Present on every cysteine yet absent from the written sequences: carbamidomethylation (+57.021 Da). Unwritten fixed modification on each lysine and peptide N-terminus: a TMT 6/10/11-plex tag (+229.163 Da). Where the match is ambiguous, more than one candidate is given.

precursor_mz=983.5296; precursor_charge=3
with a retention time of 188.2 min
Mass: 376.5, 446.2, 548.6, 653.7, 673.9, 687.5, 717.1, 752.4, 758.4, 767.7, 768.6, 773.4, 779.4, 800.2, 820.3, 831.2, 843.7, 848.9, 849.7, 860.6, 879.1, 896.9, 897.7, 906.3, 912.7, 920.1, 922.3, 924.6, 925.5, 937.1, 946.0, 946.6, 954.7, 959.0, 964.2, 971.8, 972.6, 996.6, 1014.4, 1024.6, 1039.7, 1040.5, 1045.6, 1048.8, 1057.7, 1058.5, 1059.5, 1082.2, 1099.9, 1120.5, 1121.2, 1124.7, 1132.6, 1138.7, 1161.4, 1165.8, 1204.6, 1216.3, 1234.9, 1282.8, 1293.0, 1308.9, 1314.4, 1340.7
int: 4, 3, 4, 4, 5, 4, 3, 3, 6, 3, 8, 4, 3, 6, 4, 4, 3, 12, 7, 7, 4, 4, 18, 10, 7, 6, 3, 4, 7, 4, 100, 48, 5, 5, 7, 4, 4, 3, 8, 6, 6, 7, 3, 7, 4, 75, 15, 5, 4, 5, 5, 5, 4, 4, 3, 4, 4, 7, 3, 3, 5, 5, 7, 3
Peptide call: TPVFVSPTPPPPPPPLPSALSTS[Phospho]SLR
Chance of being right: 20%
Not ruled out: TPVFVSPTPPPPPPPLPSALS[Phospho]TSSLR, probability 20%; TPVFVSPTPPPPPPPLPSALSTSS[Phospho]LR, probability 20%; TPVFVSPTPPPPPPPLPS[Phospho]ALSTSSLR, probability 15%
Measured neutral mass: 2947.567 Da
Peaks accounted for, assuming the first: [(773.4, "b5"), (848.9, "y16^2 or y17-H3PO4^2"), (897.7, "y17^2"), (946.0, "y18^2"), (1039.7, "y21-H3PO4^2"), (1058.5, "b8"), (1059.5, "b8 isotope")]

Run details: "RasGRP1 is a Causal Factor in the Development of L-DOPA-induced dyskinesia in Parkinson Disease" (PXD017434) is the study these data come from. Organism: Mus musculus. Conditions of this sample: material: striatum; treatment: L-DOPA; extract: phosphopeptide enrichment (Fe-NTA). Proteins were subjected to digestion with trypsin. Measured on Orbitrap Fusion (CID). Fragment m/z values are accurate only to about 0.5.